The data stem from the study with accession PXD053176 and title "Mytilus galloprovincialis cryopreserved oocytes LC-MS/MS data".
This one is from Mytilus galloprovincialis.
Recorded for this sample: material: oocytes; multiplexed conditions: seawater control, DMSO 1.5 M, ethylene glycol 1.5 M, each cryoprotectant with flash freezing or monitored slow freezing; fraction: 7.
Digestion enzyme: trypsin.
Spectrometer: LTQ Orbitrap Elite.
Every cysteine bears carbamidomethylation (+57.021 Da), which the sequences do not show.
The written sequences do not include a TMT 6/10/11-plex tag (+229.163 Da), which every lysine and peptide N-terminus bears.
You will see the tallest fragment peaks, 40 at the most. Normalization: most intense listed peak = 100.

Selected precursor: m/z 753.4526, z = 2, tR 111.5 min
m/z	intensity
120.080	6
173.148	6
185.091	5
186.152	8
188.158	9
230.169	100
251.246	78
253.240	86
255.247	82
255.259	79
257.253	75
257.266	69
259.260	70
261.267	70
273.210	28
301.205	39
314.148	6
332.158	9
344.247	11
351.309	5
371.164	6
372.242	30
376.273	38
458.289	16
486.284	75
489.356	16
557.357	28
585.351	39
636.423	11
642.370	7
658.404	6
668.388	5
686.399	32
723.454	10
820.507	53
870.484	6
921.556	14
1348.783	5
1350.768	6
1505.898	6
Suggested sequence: AANVTPSFIK (almost certain, 99%)
Mods: only the fixed ones
Theoretical neutral mass: 1504.9019 Da
Backbone bonds with an ion: 9 of 9
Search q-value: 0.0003
Protein: Uncharacterized protein (MGAL_10B013485, A0A8B6CLT7)
Residues: 57-66
Protein's organism: Mytilus galloprovincialis
Measured neutral mass: 1504.891 Da
Order not fixed by the main ion series: none
Interpreted peaks:
mz,ion
120.08,imm F
230.17,intact tag
273.21,a1
301.21,b1
314.15,internal-PSF-H2O
332.16,internal-PSF
344.25,a2
372.24,b2
376.27,y1
458.29,a3
486.28,b3
489.36,y2
557.36,a4
585.35,b4
636.42,y3
658.40,a5
668.39,b5-H2O
686.40,b5
723.45,y4
820.51,y5
870.48,b7
921.56,y6
1505.90,parent